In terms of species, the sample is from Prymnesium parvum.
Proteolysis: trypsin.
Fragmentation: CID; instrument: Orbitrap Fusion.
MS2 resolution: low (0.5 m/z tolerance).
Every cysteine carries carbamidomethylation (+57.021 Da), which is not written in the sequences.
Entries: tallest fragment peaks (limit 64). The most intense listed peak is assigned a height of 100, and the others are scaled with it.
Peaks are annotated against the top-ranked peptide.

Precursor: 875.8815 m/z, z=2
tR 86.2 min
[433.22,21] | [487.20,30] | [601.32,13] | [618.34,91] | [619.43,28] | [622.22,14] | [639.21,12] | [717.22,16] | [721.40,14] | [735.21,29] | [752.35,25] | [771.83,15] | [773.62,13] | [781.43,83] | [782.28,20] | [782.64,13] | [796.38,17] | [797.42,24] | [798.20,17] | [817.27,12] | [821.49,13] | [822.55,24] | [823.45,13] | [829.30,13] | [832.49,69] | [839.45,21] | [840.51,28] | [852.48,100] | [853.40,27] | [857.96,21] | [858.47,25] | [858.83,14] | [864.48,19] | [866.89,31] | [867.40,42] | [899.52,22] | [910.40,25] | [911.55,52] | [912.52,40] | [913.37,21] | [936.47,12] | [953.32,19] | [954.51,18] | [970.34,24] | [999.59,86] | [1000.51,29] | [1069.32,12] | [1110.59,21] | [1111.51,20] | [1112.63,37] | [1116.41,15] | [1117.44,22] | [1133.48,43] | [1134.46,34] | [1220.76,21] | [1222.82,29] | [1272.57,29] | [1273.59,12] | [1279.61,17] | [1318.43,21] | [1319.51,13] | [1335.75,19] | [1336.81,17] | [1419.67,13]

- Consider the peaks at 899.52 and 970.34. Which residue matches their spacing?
  A gap of 70.82 fits alanine (A), residue mass 71.04.

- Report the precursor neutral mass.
  Computed: 1749.748 Da. Method: (m/z − 1.00728) × 2.

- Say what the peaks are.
  y_9 = 852.48, y_7 = 618.34, y_10 = 999.59, y_8 = 781.43, b_9 = 1133.48, y_11 = 1112.63, b_9 M+1 = 1134.46, prec-H2O++ = 866.89, b_6-NH3 = 735.21, y_12 = 1272.57, y_10 M+1 = 1000.51, y_7 M+1 = 619.43, y_9 M+1 = 853.40, b_6 = 752.35, b_8 = 970.34, b_7 = 899.52, y_5 = 433.22, b_11 = 1318.43, y_8 M+1 = 782.28, b_8-NH3 = 953.32, b_9-NH3 = 1116.41, b_5-NH3 = 622.22, b_11 M+1 = 1319.51, b_12 = 1419.67, y_7-NH3 = 601.32, b_5 = 639.21, y_12 M+1 = 1273.59

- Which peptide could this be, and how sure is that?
  GFNCCLFAYGQTGAGK
Confidence in the match: 99%

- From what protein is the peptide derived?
  Kinesin motor domain-containing protein (AB1Y20_009661, A0AB34K2N5), residues 127 to 142.

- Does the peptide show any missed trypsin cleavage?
  The peptide contains none.

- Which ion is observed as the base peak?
  The annotation at m/z 852.48 is y_9, which stands for the last 9 residues (AYGQTGAGK), charge 1+.

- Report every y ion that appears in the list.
  y5, y7, y8, y9, y10, y11 and y12.